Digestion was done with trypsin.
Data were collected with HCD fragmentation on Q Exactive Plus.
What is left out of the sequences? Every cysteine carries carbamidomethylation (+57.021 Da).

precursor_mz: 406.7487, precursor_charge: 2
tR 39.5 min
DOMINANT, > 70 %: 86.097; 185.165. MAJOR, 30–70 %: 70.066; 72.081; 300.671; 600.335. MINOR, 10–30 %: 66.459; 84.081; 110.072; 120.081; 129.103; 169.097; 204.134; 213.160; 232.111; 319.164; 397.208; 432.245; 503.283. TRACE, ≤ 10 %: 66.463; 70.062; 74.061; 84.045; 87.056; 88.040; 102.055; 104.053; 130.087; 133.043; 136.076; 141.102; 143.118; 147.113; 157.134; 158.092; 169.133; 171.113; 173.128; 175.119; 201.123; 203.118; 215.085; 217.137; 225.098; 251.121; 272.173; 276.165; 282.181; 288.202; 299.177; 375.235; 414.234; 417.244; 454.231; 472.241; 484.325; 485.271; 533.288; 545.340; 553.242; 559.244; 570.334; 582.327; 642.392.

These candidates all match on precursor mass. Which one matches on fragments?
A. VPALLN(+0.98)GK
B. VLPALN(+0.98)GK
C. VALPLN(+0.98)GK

Candidate B. Compare the matched b and y ions: 5 for A, 8 for B and 6 for C.

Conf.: near certain, 99%
Fragment matches: 147.11 is y1; 204.13 is y2; 319.16 is y3; 432.25 is y4; 503.28 is y5; 600.34 is y6; 300.67 is y6^2+; 213.16 is b2; 129.10 is y1-H2O; 130.09 is y1-NH3; 414.23 is y4-H2O; 185.17 is a2; 141.10 is internal PA-CO; 169.10 is internal PA; 282.18 is internal LPA; 397.21 is internal PALN(+0.98); 454.23 is internal PALN(+0.98)G; 70.07 is imm P; 72.08 is imm V; 84.08 is imm K-NH3; 86.10 is imm L/I